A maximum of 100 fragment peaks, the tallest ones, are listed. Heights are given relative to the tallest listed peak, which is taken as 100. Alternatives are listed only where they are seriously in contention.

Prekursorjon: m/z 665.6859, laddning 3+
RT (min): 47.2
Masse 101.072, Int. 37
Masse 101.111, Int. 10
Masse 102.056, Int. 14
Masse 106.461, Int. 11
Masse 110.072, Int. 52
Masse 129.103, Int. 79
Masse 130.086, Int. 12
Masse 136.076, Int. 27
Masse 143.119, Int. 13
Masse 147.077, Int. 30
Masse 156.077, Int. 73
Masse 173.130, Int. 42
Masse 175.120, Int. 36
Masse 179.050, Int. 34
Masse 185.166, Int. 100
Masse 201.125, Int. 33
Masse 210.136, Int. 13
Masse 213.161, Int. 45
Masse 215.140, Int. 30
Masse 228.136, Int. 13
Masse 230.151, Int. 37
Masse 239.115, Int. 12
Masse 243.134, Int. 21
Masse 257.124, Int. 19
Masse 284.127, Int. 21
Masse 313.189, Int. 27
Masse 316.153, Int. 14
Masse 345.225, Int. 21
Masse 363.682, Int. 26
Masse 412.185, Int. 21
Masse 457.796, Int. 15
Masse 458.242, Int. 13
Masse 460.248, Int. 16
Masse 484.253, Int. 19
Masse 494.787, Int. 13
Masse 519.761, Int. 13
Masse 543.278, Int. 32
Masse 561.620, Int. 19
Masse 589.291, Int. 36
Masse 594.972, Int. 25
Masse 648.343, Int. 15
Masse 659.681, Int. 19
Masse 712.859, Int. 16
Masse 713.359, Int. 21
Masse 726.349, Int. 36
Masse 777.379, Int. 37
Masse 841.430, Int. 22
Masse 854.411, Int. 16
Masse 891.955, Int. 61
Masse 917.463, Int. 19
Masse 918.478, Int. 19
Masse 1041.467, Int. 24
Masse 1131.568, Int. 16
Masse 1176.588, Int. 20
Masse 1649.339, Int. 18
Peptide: IVTKEETLNLQHEDVAR (confidence 0.99)
Molecular formula: C85H143N25O30 | Calculated monoisotopic mass: 1994.0433 Da | Bond coverage: 12 of 16 | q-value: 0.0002 | Protein: Uncharacterized protein (MARPO_0077s0041, A0A2R6WLL1) | Protein positions: 171-187 | Protein's organism: Marchantia polymorpha | Precursor neutral mass: 1994.036 Da
Ion assignments:
175.120  y1 +R
345.225  y3 +VA
460.248  y4 +D
589.291  y5 +E
726.349  y6 +H
363.682  y6^2+
854.411  y7 +Q
484.253  y8^2+ +L
648.343  y11^2+ +TLN
712.859  y12^2+ +E
777.379  y13^2+ +E
841.430  y14^2+ +K
891.955  y15^2+ +T
594.972  y15^3+
213.161  b2 +IV
185.166  a2
659.681  precursor-H2O^3+
101.072  immonium Q
102.056  immonium E
110.072  immonium H
713.359  y12^2+ M+1

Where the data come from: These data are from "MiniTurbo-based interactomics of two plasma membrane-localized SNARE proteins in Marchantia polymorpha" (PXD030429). Species: Marchantia polymorpha. The study sets up miniTurbo-based proximity biotin labelling in the liverwort Marchantia polymorpha, using the plasma membrane SNARE proteins MpSYP12A and MpSYP13B as baits. Streptavidin pulldowns are compared with a Myc co-immunoprecipitation approach to identify candidate interactors of each SNARE. The peptides come from proteins digested with trypsin. The instrument in this experiment was Q Exactive; ions were fragmented by HCD.